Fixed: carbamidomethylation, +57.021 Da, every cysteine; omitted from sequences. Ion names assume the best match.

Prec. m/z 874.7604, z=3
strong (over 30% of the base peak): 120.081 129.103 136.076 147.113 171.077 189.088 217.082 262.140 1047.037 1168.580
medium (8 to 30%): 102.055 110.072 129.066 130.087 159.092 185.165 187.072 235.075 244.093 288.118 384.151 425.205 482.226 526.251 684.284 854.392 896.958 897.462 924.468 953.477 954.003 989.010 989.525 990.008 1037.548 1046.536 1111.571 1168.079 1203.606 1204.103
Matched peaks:
Imm-E: 102.055
AG internal: 129.066
y1-H2O: 129.103
y1-NH3: 130.087
Imm-Y: 136.076
y1: 147.113
DA internal: 187.072
a2: 189.088
b2: 217.082
DAG internal: 244.093
y2: 262.140
b3: 288.118
b5-H2O: 384.151
y3: 425.205
y4: 526.251
b16++: 854.392
y14++: 896.958
y14++ iso1: 897.462
y16++: 989.010
y17++: 1046.536
y17++ iso1: 1047.037
y20++: 1168.079
y20++ iso1: 1168.580
y21++: 1203.606
y21++ iso1: 1204.103
Putative IDs: {"TDAGGEDAILQTRTYDLYITYDK": "90%"}
Precursor error: +3.7 ppm
Cleavages seen: 10 of 22
Order taken from the database: T1-D2, G4-E6, A8-I9, L10-D16, L17-I19

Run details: The biological material was derived from Homo sapiens. Sample details: method: Q Exactive, LC-MS/MS. Peptides were produced with trypsin as the protease. Which fragmentation method? HCD.